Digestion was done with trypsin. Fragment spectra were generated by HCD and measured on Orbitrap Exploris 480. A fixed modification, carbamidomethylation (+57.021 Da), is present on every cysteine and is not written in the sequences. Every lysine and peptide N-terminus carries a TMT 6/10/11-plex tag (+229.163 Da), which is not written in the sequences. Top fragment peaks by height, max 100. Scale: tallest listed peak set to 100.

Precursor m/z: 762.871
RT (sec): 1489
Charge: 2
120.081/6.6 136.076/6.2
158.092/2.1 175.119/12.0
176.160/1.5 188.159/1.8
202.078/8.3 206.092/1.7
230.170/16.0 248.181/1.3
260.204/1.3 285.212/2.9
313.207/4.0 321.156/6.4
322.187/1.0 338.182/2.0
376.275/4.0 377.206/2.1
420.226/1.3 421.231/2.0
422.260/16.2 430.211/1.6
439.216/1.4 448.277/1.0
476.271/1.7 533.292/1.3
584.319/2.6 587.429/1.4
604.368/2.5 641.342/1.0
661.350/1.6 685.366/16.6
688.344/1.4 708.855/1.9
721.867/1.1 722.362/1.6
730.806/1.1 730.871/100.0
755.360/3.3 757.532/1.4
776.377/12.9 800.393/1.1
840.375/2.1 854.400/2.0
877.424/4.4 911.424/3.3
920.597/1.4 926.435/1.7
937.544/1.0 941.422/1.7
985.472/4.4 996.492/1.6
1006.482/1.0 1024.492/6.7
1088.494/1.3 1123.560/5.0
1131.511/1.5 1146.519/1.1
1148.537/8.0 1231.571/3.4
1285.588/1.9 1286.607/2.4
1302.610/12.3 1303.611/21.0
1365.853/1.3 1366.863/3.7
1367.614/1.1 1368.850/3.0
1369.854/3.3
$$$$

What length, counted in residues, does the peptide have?
Length: 10 residues.

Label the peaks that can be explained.
y1 175.12, y2 338.18, y4 584.32, y5 685.37, y6 800.39, y8 985.47, y9 1148.54, b1 377.21, b5 840.38, b6 941.42, b7 1088.49, y1-NH3 158.09, y2-NH3 321.16, y3-NH3 420.23, y7-NH3 911.42, y9-NH3 1131.51, b2-CH4SO 476.27, b3-CH4SO 533.29, b4-CH4SO 661.35, b5-CH4SO 776.38, b6-CH4SO 877.42, b7-CH4SO 1024.49, b8-CH4SO 1123.56, p-CH4SO²⁺ 730.87, F immonium 120.08, Y immonium 136.08, intact tag 230.17

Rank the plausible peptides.
M[Oxidation]YGQDTFVYR
Probability correct: 0.99

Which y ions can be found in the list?
y1, y2, y4, y5, y6, y8 and y9.

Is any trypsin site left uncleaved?
There are none.